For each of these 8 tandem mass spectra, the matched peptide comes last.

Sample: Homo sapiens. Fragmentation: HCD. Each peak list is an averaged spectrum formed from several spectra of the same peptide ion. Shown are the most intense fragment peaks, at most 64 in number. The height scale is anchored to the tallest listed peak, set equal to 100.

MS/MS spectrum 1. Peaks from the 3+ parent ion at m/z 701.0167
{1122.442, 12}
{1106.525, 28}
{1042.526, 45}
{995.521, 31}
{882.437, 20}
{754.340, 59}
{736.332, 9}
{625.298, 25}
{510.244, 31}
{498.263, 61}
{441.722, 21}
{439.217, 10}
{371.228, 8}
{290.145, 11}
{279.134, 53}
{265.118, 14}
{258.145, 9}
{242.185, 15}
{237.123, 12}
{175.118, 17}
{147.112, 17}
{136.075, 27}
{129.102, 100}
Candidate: ARLC[Carbamidomethyl]PRPSGSHKEAYSER [fairly high, 90%]
Ion assignments:
{1122.442, 12} ?
{1106.525, 28} y9
{1042.526, 45} ?
{995.521, 31} b9
{882.437, 20} y7
{754.340, 59} y6
{736.332, 9} y6-H2O
{625.298, 25} y5
{510.244, 31} y8²⁺
{498.263, 61} b9²⁺
{441.722, 21} y7²⁺
{439.217, 10} ?
{371.228, 8} ?
{290.145, 11} ?
{279.134, 53} ?
{265.118, 14} ?
{258.145, 9} internal-KE
{242.185, 15} ?
{237.123, 12} ?
{175.118, 17} y1
{147.112, 17} ?
{136.075, 27} immonium Y
{129.102, 100} ?

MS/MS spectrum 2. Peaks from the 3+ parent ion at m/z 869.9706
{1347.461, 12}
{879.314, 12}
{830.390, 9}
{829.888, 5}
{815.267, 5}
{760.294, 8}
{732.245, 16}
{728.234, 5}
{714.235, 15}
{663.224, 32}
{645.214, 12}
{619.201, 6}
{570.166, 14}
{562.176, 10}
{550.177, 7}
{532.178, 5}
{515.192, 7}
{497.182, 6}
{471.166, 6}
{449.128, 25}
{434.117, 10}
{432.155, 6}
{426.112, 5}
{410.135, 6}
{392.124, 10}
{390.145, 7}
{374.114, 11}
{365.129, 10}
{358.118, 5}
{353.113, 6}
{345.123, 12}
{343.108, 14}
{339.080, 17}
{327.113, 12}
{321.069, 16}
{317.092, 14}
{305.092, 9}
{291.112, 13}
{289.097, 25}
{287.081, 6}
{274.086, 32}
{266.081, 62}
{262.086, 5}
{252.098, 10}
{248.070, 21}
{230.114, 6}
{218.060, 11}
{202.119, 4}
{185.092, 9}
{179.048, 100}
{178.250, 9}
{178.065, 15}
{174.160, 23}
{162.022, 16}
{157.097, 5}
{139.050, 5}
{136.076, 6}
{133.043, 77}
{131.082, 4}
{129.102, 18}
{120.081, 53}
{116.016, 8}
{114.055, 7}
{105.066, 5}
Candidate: [Acetyl]-AC[Carbamidomethyl]C[Carbamidomethyl]QTSFC[Carbamidomethyl]GFPSC[Carbamidomethyl]STSGTC[Carbamidomethyl]GSSC[Carbamidomethyl] [high, 99%]
Ion assignments:
{1347.461, 12} y13
{879.314, 12} b7-H2O
{830.390, 9} ?
{829.888, 5} ?
{815.267, 5} y8
{760.294, 8} ?
{732.245, 16} b6-H2O
{728.234, 5} y7
{714.235, 15} ?
{663.224, 32} b5
{645.214, 12} b5-H2O
{619.201, 6} ?
{570.166, 14} y5
{562.176, 10} b4
{550.177, 7} internal-C[Carbamidomethyl]C[Carbamidomethyl]QT
{532.178, 5} ?
{515.192, 7} ?
{497.182, 6} ?
{471.166, 6} ?
{449.128, 25} internal-C[Carbamidomethyl]C[Carbamidomethyl]Q
{434.117, 10} b3
{432.155, 6} internal-PSC[Carbamidomethyl]S
{426.112, 5} ?
{410.135, 6} y4
{392.124, 10} y4-H2O
{390.145, 7} internal-C[Carbamidomethyl]QT
{374.114, 11} ?
{365.129, 10} internal-FC[Carbamidomethyl]G
{358.118, 5} ?
{353.113, 6} y3
{345.123, 12} internal-PSC[Carbamidomethyl]
{343.108, 14} ?
{339.080, 17} ?
{327.113, 12} internal-PSC[Carbamidomethyl]-H2O
{321.069, 16} internal-C[Carbamidomethyl]C[Carbamidomethyl]
{317.092, 14} ?
{305.092, 9} internal-C[Carbamidomethyl]GS
{291.112, 13} ?
{289.097, 25} internal-C[Carbamidomethyl]Q
{287.081, 6} internal-C[Carbamidomethyl]GS-H2O
{274.086, 32} b2
{266.081, 62} y2
{262.086, 5} internal-TC[Carbamidomethyl]
{252.098, 10} ?
{248.070, 21} y2-H2O
{230.114, 6} internal-QT
{218.060, 11} internal-C[Carbamidomethyl]G
{202.119, 4} internal-QT-CO
{185.092, 9} internal-PS
{179.048, 100} y1
{178.250, 9} ?
{178.065, 15} ?
{174.160, 23} ?
{162.022, 16} ?
{157.097, 5} internal-PS-CO
{139.050, 5} ?
{136.076, 6} ?
{133.043, 77} immonium C(cam)
{131.082, 4} ?
{129.102, 18} ?
{120.081, 53} immonium F
{116.016, 8} ?
{114.055, 7} b1
{105.066, 5} ?

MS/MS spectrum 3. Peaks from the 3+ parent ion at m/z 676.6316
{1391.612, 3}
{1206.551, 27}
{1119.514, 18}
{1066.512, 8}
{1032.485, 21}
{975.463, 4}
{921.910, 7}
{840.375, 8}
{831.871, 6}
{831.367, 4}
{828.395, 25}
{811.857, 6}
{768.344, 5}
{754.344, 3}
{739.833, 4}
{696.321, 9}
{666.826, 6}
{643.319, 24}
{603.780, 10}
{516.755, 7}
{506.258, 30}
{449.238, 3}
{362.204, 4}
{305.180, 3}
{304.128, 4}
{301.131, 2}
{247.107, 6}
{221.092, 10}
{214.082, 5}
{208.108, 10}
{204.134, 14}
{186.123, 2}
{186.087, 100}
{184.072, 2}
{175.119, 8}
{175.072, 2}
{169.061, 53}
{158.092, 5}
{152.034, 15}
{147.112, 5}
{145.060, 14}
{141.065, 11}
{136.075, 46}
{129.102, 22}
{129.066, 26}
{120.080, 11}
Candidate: GQYGSGSGQSSGFGQHGSGTGK [high, 99%]
Ion assignments:
{1391.612, 3} y15
{1206.551, 27} y13
{1119.514, 18} y12
{1066.512, 8} ?
{1032.485, 21} y11
{975.463, 4} y10
{921.910, 7} y20²⁺
{840.375, 8} y19²⁺
{831.871, 6} y19-NH3²⁺
{831.367, 4} y19-H2O²⁺
{828.395, 25} y9
{811.857, 6} y18²⁺
{768.344, 5} y17²⁺
{754.344, 3} y8-NH3
{739.833, 4} y16²⁺
{696.321, 9} y15²⁺
{666.826, 6} ?
{643.319, 24} y7
{603.780, 10} y13²⁺
{516.755, 7} y11²⁺
{506.258, 30} y6
{449.238, 3} y5
{362.204, 4} y4
{305.180, 3} y3
{304.128, 4} ?
{301.131, 2} ?
{247.107, 6} ?
{221.092, 10} internal-YG
{214.082, 5} ?
{208.108, 10} ?
{204.134, 14} y2
{186.123, 2} y2-H2O
{186.087, 100} b2
{184.072, 2} ?
{175.119, 8} ?
{175.072, 2} internal-SS
{169.061, 53} b2-NH3
{158.092, 5} a2
{152.034, 15} ?
{147.112, 5} y1
{145.060, 14} internal-GS
{141.065, 11} ?
{136.075, 46} immonium Y
{129.102, 22} y1-H2O
{129.066, 26} ?
{120.080, 11} immonium F

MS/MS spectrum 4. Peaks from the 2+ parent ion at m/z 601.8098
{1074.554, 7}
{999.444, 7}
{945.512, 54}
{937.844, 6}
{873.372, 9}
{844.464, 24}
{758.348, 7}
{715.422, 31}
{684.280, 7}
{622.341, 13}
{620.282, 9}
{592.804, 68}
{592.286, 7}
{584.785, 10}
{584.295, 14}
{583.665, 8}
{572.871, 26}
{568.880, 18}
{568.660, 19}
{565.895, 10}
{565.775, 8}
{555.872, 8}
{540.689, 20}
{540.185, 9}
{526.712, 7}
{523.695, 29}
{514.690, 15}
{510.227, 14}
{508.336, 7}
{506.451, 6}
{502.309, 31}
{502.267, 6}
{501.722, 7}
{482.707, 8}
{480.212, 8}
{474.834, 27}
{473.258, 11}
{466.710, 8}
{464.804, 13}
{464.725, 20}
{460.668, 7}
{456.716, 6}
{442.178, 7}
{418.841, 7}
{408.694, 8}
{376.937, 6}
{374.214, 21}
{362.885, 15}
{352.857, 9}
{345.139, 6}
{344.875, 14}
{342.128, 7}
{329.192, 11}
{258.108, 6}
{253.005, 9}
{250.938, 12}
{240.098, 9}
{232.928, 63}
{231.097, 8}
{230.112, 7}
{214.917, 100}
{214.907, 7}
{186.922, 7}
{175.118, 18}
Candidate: QETENVKAQR [high, 99%]
Ion assignments:
{1074.554, 7} y9
{999.444, 7} ?
{945.512, 54} y8
{937.844, 6} ?
{873.372, 9} ?
{844.464, 24} y7
{758.348, 7} ?
{715.422, 31} y6
{684.280, 7} b6-NH3
{622.341, 13} ?
{620.282, 9} ?
{592.804, 68} parent-H2O²⁺
{592.286, 7} ?
{584.785, 10} ?
{584.295, 14} ?
{583.665, 8} ?
{572.871, 26} ?
{568.880, 18} ?
{568.660, 19} ?
{565.895, 10} ?
{565.775, 8} ?
{555.872, 8} ?
{540.689, 20} ?
{540.185, 9} ?
{526.712, 7} ?
{523.695, 29} ?
{514.690, 15} ?
{510.227, 14} ?
{508.336, 7} ?
{506.451, 6} ?
{502.309, 31} y4
{502.267, 6} ?
{501.722, 7} ?
{482.707, 8} ?
{480.212, 8} ?
{474.834, 27} ?
{473.258, 11} y8²⁺
{466.710, 8} ?
{464.804, 13} ?
{464.725, 20} ?
{460.668, 7} ?
{456.716, 6} ?
{442.178, 7} ?
{418.841, 7} ?
{408.694, 8} ?
{376.937, 6} ?
{374.214, 21} y3
{362.885, 15} ?
{352.857, 9} ?
{345.139, 6} internal-TEN
{344.875, 14} ?
{342.128, 7} b3-NH3
{329.192, 11} ?
{258.108, 6} b2
{253.005, 9} ?
{250.938, 12} ?
{240.098, 9} b2-H2O
{232.928, 63} ?
{231.097, 8} ?
{230.112, 7} a2
{214.917, 100} ?
{214.907, 7} ?
{186.922, 7} ?
{175.118, 18} y1

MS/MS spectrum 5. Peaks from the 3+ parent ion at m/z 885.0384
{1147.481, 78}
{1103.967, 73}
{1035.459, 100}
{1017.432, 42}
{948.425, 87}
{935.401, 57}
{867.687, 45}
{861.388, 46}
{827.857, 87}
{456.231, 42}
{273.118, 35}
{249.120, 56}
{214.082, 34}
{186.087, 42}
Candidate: SSGQSSSYSQHGSGSGHSSGYGQHGSR [fairly high, 90%]
Ion assignments:
{1147.481, 78} y23²⁺
{1103.967, 73} y22²⁺
{1035.459, 100} y10
{1017.432, 42} ?
{948.425, 87} y9
{935.401, 57} y19²⁺
{867.687, 45} ?
{861.388, 46} y8
{827.857, 87} y17²⁺
{456.231, 42} y4
{273.118, 35} internal-SGQ
{249.120, 56} ?
{214.082, 34} b3-H2O
{186.087, 42} internal-GQ

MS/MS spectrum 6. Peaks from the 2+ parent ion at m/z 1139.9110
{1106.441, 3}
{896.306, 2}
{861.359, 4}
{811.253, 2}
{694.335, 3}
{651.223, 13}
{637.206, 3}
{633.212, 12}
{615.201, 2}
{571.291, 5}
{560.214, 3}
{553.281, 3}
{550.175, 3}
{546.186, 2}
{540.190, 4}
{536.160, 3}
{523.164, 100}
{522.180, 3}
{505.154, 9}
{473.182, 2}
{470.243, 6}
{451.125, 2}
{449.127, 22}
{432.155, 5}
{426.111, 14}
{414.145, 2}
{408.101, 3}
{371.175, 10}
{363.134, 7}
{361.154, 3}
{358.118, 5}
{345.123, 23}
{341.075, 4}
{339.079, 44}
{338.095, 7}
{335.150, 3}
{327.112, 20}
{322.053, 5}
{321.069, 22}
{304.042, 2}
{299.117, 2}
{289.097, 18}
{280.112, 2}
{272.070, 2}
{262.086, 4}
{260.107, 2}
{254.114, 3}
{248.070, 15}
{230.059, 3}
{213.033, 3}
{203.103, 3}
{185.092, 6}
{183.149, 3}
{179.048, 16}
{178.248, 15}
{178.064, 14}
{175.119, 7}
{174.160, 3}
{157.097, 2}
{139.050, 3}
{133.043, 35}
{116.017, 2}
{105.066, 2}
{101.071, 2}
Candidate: TTC[Carbamidomethyl]C[Carbamidomethyl]QPIC[Carbamidomethyl]VTSC[Carbamidomethyl]C[Carbamidomethyl]QPSC[Carbamidomethyl]C[Carbamidomethyl] [high, 99%]
Ion assignments:
{1106.441, 3} ?
{896.306, 2} ?
{861.359, 4} b7
{811.253, 2} y6
{694.335, 3} ?
{651.223, 13} b5
{637.206, 3} ?
{633.212, 12} b5-H2O
{615.201, 2} ?
{571.291, 5} internal-PIC[Carbamidomethyl]VT
{560.214, 3} ?
{553.281, 3} ?
{550.175, 3} internal-TC[Carbamidomethyl]C[Carbamidomethyl]Q
{546.186, 2} internal-C[Carbamidomethyl]C[Carbamidomethyl]QP
{540.190, 4} ?
{536.160, 3} internal-SC[Carbamidomethyl]C[Carbamidomethyl]Q
{523.164, 100} b4
{522.180, 3} ?
{505.154, 9} b4-H2O
{473.182, 2} internal-C[Carbamidomethyl]QPS
{470.243, 6} internal-PIC[Carbamidomethyl]V
{451.125, 2} ?
{449.127, 22} internal-C[Carbamidomethyl]C[Carbamidomethyl]Q
{432.155, 5} ?
{426.111, 14} y3
{414.145, 2} ?
{408.101, 3} y3-H2O
{371.175, 10} internal-PIC[Carbamidomethyl]
{363.134, 7} b3
{361.154, 3} internal-C[Carbamidomethyl]VT
{358.118, 5} ?
{345.123, 23} b3-H2O
{341.075, 4} ?
{339.079, 44} y2
{338.095, 7} ?
{335.150, 3} ?
{327.112, 20} ?
{322.053, 5} ?
{321.069, 22} y2-H2O
{304.042, 2} ?
{299.117, 2} ?
{289.097, 18} internal-C[Carbamidomethyl]Q
{280.112, 2} ?
{272.070, 2} ?
{262.086, 4} internal-TC[Carbamidomethyl]
{260.107, 2} internal-C[Carbamidomethyl]V
{254.114, 3} ?
{248.070, 15} internal-SC[Carbamidomethyl]
{230.059, 3} internal-SC[Carbamidomethyl]-H2O
{213.033, 3} ?
{203.103, 3} b2
{185.092, 6} b2-H2O
{183.149, 3} ?
{179.048, 16} y1
{178.248, 15} ?
{178.064, 14} ?
{175.119, 7} ?
{174.160, 3} ?
{157.097, 2} ?
{139.050, 3} ?
{133.043, 35} immonium C(cam)
{116.017, 2} ?
{105.066, 2} ?
{101.071, 2} immonium Q

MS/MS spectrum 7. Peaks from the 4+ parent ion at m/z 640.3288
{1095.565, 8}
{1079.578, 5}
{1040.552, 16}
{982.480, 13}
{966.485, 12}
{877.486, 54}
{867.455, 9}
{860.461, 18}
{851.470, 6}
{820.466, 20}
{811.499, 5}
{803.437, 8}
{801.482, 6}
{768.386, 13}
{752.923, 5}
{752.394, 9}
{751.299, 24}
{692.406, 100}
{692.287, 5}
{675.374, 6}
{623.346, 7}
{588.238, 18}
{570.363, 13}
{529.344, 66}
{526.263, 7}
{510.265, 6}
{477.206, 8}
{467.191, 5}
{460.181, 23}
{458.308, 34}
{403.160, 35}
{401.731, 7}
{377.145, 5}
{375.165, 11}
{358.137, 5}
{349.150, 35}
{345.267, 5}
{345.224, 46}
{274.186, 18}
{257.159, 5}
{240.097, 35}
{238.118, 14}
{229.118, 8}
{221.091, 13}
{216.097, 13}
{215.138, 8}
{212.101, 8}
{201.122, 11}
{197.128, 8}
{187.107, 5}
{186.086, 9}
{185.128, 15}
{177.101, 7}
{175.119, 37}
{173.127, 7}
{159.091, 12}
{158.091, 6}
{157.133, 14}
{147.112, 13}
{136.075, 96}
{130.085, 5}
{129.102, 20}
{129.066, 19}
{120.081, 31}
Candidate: IRTMNNFLDREQYGQYALAVR [fairly high, 90%]
Ion assignments:
{1095.565, 8} ?
{1079.578, 5} ?
{1040.552, 16} y9
{982.480, 13} ?
{966.485, 12} ?
{877.486, 54} y8
{867.455, 9} ?
{860.461, 18} y8-NH3
{851.470, 6} ?
{820.466, 20} y7
{811.499, 5} ?
{803.437, 8} y7-NH3
{801.482, 6} ?
{768.386, 13} ?
{752.923, 5} ?
{752.394, 9} ?
{751.299, 24} ?
{692.406, 100} y6
{692.287, 5} ?
{675.374, 6} y6-NH3
{623.346, 7} ?
{588.238, 18} ?
{570.363, 13} ?
{529.344, 66} y5
{526.263, 7} ?
{510.265, 6} ?
{477.206, 8} internal-QYGQ
{467.191, 5} ?
{460.181, 23} ?
{458.308, 34} y4
{403.160, 35} ?
{401.731, 7} ?
{377.145, 5} ?
{375.165, 11} ?
{358.137, 5} ?
{349.150, 35} internal-QYG
{345.267, 5} ?
{345.224, 46} y3
{274.186, 18} y2
{257.159, 5} y2-NH3
{240.097, 35} ?
{238.118, 14} ?
{229.118, 8} internal-LD
{221.091, 13} internal-YG
{216.097, 13} ?
{215.138, 8} ?
{212.101, 8} ?
{201.122, 11} internal-LD-CO
{197.128, 8} ?
{187.107, 5} ?
{186.086, 9} internal-GQ
{185.128, 15} internal-AL
{177.101, 7} ?
{175.119, 37} y1
{173.127, 7} ?
{159.091, 12} ?
{158.091, 6} y1-NH3
{157.133, 14} internal-AL-CO
{147.112, 13} ?
{136.075, 96} immonium Y
{130.085, 5} ?
{129.102, 20} ?
{129.066, 19} ?
{120.081, 31} immonium F

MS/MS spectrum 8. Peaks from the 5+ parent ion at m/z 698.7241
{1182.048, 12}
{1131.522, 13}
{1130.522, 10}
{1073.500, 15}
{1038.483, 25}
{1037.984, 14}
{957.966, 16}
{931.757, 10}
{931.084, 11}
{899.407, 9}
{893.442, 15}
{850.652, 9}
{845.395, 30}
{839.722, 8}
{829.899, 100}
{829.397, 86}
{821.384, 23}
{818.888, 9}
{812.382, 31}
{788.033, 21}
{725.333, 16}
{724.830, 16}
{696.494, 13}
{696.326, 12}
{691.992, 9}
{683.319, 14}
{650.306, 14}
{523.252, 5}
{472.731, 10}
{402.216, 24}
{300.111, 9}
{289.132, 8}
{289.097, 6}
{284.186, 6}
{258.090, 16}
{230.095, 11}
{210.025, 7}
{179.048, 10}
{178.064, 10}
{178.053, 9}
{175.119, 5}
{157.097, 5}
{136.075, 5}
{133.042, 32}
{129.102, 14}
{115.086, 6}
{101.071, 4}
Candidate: C[Carbamidomethyl]KLPSNPC[Carbamidomethyl]ATTNAC[Carbamidomethyl]EKPIGSC[Carbamidomethyl]VTNPC[Carbamidomethyl]GPRSR [fairly high, 90%]
Ion assignments:
{1182.048, 12} ?
{1131.522, 13} ?
{1130.522, 10} y20²⁺
{1073.500, 15} y19²⁺
{1038.483, 25} y18²⁺ 13C
{1037.984, 14} y18²⁺
{957.966, 16} y17²⁺
{931.757, 10} ?
{931.084, 11} ?
{899.407, 9} ?
{893.442, 15} y16²⁺
{850.652, 9} ?
{845.395, 30} ?
{839.722, 8} ?
{829.899, 100} ?
{829.397, 86} ?
{821.384, 23} y22³⁺
{818.888, 9} ?
{812.382, 31} y7-NH3
{788.033, 21} ?
{725.333, 16} ?
{724.830, 16} ?
{696.494, 13} ?
{696.326, 12} ?
{691.992, 9} ?
{683.319, 14} b6-NH3
{650.306, 14} ?
{523.252, 5} ?
{472.731, 10} ?
{402.216, 24} b3
{300.111, 9} ?
{289.132, 8} b2
{289.097, 6} ?
{284.186, 6} ?
{258.090, 16} ?
{230.095, 11} ?
{210.025, 7} ?
{179.048, 10} ?
{178.064, 10} ?
{178.053, 9} ?
{175.119, 5} y1
{157.097, 5} ?
{136.075, 5} ?
{133.042, 32} a1
{129.102, 14} ?
{115.086, 6} ?
{101.071, 4} ?